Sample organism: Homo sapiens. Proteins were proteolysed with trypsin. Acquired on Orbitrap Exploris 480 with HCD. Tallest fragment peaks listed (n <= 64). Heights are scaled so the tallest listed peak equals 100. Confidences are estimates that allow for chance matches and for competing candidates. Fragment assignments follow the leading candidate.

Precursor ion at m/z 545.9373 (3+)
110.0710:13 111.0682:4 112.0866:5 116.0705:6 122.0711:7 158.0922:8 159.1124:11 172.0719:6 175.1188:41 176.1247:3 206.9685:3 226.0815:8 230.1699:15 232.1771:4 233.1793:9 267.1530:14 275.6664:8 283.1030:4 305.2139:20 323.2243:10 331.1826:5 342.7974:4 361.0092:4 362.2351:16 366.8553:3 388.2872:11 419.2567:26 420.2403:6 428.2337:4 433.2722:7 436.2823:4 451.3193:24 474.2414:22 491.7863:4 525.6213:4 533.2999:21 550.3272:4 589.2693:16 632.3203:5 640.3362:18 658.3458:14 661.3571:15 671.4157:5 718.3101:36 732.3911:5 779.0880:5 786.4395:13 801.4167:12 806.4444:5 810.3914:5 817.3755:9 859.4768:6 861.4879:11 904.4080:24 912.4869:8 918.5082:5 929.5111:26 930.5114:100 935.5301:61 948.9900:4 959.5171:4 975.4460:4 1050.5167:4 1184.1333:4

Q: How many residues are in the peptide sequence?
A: 12 residues in total.

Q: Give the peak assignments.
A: 175.1188 y1 +R, 589.2693 y5, 718.3101 y6 +E, 904.4080 y7 +W, 975.4460 y8 +A, 362.2351 b1 +(+304.21)-G, 661.3571 b4 +PAM, 732.3911 b5 +A, 158.0922 y1-17, 112.0866 imm R-17, 305.2139 cleaved tag

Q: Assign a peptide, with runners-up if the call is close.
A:
1) (+304.21)-GPAMAWEGEPMR: high

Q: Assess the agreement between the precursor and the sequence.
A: Calculated m/z: 545.9363; error: +1.9 ppm.

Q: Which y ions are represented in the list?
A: y1, y5, y6, y7 and y8.

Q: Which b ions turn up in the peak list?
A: b1, b4 and b5.

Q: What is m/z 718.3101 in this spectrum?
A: The m/z 718.3101 peak is y6, meaning the last 6 residues (EGEPMR), charge 1+.